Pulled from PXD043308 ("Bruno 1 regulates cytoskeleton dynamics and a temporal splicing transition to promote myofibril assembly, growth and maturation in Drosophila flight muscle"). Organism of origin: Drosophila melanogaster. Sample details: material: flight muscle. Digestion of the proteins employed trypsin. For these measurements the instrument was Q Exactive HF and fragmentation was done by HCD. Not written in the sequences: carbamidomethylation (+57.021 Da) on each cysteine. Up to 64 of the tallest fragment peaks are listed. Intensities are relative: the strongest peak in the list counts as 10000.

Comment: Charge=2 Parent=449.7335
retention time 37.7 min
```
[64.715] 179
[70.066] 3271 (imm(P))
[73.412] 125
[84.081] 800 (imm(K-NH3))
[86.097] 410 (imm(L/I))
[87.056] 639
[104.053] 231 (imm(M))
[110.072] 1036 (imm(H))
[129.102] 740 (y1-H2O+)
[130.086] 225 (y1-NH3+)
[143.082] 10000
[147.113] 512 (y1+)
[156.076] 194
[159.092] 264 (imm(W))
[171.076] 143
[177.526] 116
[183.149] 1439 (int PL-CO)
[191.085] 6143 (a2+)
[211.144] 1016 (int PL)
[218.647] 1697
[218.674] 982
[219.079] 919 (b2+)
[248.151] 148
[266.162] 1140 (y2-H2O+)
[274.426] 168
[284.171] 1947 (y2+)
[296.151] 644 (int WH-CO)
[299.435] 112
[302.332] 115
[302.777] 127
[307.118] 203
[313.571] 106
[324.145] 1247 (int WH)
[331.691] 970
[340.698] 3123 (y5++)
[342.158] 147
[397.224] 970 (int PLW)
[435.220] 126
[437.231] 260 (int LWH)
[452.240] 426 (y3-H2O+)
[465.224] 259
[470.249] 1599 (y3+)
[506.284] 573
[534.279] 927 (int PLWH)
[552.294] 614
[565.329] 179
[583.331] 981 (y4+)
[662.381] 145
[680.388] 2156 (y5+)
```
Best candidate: SMPLWHK, 99%
Modifications: none
Elemental formula: C42H63N11O9S
Theoretical neutral mass: 897.4531 Da
Precursor error: -0.7 ppm
Cleavages seen: 5 of 6
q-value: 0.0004
Observed mass: 897.452 Da